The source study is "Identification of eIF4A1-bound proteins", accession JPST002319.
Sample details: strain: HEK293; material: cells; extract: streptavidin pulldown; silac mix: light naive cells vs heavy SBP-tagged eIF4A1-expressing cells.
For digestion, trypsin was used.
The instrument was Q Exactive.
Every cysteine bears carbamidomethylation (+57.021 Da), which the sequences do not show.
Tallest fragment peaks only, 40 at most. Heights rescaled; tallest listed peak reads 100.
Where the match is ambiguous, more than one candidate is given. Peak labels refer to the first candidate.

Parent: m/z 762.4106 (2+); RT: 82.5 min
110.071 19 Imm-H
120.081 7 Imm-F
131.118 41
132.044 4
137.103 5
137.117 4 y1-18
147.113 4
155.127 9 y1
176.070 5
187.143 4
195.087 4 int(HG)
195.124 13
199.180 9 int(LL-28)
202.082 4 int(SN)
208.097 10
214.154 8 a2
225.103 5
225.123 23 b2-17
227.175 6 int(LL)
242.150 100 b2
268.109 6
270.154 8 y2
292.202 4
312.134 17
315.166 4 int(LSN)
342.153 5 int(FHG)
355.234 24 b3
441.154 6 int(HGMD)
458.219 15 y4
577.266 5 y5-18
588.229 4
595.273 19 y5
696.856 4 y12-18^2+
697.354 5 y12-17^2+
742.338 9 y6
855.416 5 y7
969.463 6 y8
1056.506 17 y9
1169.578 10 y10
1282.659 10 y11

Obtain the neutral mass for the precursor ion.
From (m/z − 1.00728) × 2 we get 1522.807 Da.

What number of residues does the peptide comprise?
13 amino acid residues.

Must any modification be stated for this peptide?
Affirmative: a heavy SILAC label on K13.

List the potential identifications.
{"LQLLSNLFHGMDK[Label:13C(6)15N(2)]": "99%"}

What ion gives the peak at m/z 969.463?
For m/z 969.463, the assignment is y8: the last 8 residues (NLFHGMDK), charge 1+.

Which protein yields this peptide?
Eukaryotic translation initiation factor 3 subunit M (EIF3M, Q7L2H7), residues 103 to 115.

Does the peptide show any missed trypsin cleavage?
No missed cleavages.

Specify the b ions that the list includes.
b2 and b3.